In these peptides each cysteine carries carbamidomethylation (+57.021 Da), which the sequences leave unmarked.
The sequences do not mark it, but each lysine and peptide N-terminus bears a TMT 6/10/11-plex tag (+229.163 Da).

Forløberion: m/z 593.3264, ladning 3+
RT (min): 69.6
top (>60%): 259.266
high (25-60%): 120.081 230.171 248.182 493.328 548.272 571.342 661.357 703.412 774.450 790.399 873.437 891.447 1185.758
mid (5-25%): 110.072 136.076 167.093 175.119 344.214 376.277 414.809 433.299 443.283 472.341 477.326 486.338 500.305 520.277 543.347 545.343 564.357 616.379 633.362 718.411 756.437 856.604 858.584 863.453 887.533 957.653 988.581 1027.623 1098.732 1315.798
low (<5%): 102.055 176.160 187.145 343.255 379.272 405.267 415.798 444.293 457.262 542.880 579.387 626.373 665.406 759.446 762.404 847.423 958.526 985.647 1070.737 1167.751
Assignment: TGCIETIASATGIVR
Chance of being right: 99%
Lower-ranked matches: none close
Chemical formula: C72[13C]4H133N20[15N]O25S | Monoisotopic mass: 1776.9607 Da | Mass error: -1.9 ppm | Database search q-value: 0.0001 | Organism: Bacillus subtilis | Measured neutral mass: 1776.957 Da
Ions assigned: 774.450 (y8); 548.272 (b3); 873.437 (b6-H2O); 230.171 (tag ion); 703.412 (y7); 790.399 (b5); 891.447 (b6); 661.357 (b4); 545.343 (y5); 633.362 (a4); 988.581 (y10); 175.119 (y1); 616.379 (y6); 887.533 (y9); 520.277 (a3); 756.437 (y8-H2O); 863.453 (a6); 444.293 (y4); 762.404 (a5); 102.055 (immonium E)

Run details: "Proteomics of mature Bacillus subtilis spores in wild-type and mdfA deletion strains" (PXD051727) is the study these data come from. The sample is from Bacillus subtilis PY79. Sample conditions: strain: PY79; material: mature spores; extract: high pH reversed-phase peptide fraction; fraction: 6. Proteins were cut into peptides with trypsin. The measurements were made on Orbitrap Fusion.